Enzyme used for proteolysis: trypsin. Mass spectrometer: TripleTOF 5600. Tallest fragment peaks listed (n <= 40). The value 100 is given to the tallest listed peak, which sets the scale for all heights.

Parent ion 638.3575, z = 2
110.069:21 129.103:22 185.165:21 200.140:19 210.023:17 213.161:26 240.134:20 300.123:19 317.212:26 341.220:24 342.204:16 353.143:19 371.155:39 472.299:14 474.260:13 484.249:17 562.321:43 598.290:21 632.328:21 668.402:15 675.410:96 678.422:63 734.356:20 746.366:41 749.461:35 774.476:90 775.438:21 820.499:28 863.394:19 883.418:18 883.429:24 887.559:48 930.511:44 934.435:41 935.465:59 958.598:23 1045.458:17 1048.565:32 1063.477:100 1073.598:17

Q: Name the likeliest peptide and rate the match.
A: ESTALVISTGAVK [0.90]

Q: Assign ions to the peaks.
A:
m/z 129.103: y1-H2O
m/z 300.123: b3-H2O
m/z 371.155: b4-H2O
m/z 562.321: y6
m/z 675.410: y7
m/z 774.476: y8
m/z 887.559: y9
m/z 958.598: y10

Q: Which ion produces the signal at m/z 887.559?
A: m/z 887.559 corresponds to y9, i.e. the last 9 residues (LVISTGAVK), charge 1+.

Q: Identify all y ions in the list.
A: y6, y7, y8, y9 and y10.

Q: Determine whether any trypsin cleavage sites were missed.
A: Missed sites: 0.